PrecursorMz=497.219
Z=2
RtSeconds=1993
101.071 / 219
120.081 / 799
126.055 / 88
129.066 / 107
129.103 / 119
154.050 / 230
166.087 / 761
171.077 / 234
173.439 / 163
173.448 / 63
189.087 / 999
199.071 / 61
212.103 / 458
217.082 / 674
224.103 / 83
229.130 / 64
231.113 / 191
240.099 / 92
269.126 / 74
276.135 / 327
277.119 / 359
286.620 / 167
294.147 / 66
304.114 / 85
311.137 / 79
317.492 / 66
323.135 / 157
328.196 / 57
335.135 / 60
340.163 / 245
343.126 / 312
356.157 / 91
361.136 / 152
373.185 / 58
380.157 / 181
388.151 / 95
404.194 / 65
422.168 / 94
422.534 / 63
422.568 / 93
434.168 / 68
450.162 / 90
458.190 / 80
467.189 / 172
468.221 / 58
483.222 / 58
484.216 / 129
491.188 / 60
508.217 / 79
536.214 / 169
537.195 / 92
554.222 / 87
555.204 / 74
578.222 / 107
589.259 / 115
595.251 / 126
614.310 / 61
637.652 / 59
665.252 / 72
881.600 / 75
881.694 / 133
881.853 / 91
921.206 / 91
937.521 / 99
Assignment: SESGPNQQF, probability 99%
Modifications: none | Intensity explained: 57% | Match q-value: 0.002 | Order taken from the database: S1-E2, N6-Q7
Ion assignments:
189.087	a2
120.081	imm(F)
166.087	y1
217.082	b2
212.103	PN internal
277.119	y2-NH3
276.135	y2-H2O
343.126	b4-H2O
340.163	PNQ internal
101.071	imm(Q)
361.136	b4
356.157	SGPN internal
554.222	b6-H2O
304.114	b3
458.190	b5
269.126	GPN internal
555.204	b6-NH3
294.147	y2
404.194	y3-H2O
199.071	b2-H2O
468.221	PNQQ internal

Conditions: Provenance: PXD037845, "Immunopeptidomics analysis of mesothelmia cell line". The sample comes from Homo sapiens. No enzymatic digestion preceded the measurement of these peptides. Run on Orbitrap Fusion.